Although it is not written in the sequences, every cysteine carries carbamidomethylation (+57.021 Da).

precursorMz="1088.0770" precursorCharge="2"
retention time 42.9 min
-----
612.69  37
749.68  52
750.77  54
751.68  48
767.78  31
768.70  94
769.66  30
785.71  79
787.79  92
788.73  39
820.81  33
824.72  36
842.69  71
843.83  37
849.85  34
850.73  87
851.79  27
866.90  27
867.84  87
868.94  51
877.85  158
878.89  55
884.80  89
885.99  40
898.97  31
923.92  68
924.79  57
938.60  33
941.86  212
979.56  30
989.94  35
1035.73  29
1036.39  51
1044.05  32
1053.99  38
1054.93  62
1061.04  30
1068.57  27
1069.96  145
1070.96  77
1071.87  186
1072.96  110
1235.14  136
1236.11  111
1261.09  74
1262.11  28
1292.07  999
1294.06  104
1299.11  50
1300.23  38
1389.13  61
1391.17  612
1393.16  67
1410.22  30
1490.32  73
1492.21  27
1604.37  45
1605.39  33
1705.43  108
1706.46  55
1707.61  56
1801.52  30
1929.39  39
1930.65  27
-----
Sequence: SNVGITNVVGFPLGACLTEVK
Conf.: 70%
Next best: n/a
Neutral mass: 2174.139 Da
Fragment assignments:
749.68 → y(6)
820.81 → y(7)
877.85 → y(8)
1235.14 → y(11)
1292.07 → y(12)
1391.17 → y(13)
785.71 → b(8)
884.80 → b(9)
941.86 → b(10)
1299.11 → b(13)
1069.96 → y(10)-H2O
767.78 → b(8)-H2O
768.70 → b(8)-NH3
866.90 → b(9)-H2O
867.84 → b(9)-NH3
923.92 → b(10)-H2O
1071.87 → b(11)-NH3
1410.22 → b(15)-NH3
769.66 → b(8)-NH3 iso1
868.94 → b(9)-NH3 iso1
878.89 → y(8) iso1
885.99 → b(9) iso1
1072.96 → b(11)-NH3 iso1
1236.11 → y(11) iso1
1300.23 → b(13) iso1

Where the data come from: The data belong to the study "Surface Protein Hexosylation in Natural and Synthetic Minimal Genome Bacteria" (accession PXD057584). Organisms in this study: Mycoplasmoides genitalium G37 and Mycoplasma mycoides subsp. capri str. GM12. Sample details: strain: JCVI-Syn3A; material: membrane-enriched cell fraction; genotype: synthetic minimal genome; medium: SP4 medium with 3 mg/mL maltose; time: stationary phase; extract: trypsin/Lys-C digest, C18 cleanup. The protease used was trypsin. MS instrument: LTQ Orbitrap Velos Pro. Fragments were measured at unit resolution, so match them within 0.5 m/z.